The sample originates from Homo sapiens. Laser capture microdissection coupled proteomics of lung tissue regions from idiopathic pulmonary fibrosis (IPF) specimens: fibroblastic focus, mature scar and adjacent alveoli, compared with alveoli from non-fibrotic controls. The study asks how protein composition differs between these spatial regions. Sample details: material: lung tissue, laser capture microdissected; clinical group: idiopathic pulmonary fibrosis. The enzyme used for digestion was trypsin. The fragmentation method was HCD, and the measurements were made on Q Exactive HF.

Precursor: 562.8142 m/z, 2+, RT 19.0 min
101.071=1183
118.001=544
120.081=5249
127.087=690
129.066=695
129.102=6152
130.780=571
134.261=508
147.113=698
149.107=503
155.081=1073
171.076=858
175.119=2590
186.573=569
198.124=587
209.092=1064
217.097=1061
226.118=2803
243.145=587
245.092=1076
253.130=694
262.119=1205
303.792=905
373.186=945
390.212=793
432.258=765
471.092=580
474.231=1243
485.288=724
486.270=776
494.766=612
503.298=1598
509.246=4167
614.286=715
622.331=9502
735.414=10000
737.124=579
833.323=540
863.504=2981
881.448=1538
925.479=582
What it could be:
* FNKLLYNGR | firm, 99%
Formula: C52H81N15O13
Error: +0.0 ppm
Cleavages seen: 5 of 8
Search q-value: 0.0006
From protein: Collagen alpha-1(VIII) chain (COL8A1, P27658)
Position in protein: 635-643
Organism: Homo sapiens
Observed mass: 1123.614 Da
Order taken from the database: F1-N2, Y6-G8
Peak identities:
y1 +R 175.119
y4 +YNG 509.246
y5 +L 622.331
y6 +L 735.414
y7 +K 863.504
y7++ 432.258
b2 +FN 262.119
b3 +K 390.212
b4 +L 503.298
b2-NH3 245.092
b3-NH3 373.186
b4-H2O 485.288
b4-NH3 486.270
b4-H2O++ 243.145
immonium F 120.081